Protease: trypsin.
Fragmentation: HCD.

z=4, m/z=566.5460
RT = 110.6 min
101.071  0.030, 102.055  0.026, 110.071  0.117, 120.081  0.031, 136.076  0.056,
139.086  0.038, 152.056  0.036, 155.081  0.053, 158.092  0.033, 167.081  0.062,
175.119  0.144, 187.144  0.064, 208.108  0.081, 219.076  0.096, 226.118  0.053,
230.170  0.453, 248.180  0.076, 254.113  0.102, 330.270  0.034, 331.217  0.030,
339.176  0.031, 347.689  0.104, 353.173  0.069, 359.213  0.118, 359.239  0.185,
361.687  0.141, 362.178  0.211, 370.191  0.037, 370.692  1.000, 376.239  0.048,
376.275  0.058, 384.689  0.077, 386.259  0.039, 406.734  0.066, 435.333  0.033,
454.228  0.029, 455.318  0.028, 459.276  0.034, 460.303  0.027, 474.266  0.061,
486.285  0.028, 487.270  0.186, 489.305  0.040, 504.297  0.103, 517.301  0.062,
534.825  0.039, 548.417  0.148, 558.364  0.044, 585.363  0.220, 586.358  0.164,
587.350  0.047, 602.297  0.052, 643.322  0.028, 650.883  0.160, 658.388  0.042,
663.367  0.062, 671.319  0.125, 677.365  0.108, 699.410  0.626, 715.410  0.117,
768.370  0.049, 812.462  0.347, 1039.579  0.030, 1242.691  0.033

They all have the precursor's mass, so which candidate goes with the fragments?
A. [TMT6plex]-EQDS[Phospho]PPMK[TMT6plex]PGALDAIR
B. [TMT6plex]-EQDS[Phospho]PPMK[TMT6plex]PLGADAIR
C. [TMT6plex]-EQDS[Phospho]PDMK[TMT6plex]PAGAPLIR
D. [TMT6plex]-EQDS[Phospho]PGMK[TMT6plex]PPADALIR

Candidate A, [TMT6plex]-EQDS[Phospho]PPMK[TMT6plex]PGALDAIR. The b and y ion matches total 14 for A, 12 for B, 5 for C and 7 for D.

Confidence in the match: confident, 99%
Assigned peaks:
immonium Q 101.071
immonium E 102.055
int(PG) 155.081
y1-NH3 158.092
y1 175.119
int(PGA) 226.118
intact tag 230.170
a1 331.217
b1 359.213
y3 359.239
y8++ 406.734
int(PGALD) 454.228
int(K[TMT6plex]P) 455.318
a2 459.276
y4 474.266
b2 487.270
int(MK[TMT6plex]) 489.305
y9++ 585.363
int(PMK[TMT6plex]) 586.358
y5 587.350
b3 602.297
y10++ 650.883
y6 658.388
b4-H3PO4 671.319
b8-H3PO4++ 677.365
y11++ 699.410
y7 715.410
b5-H3PO4 768.370
y8 812.462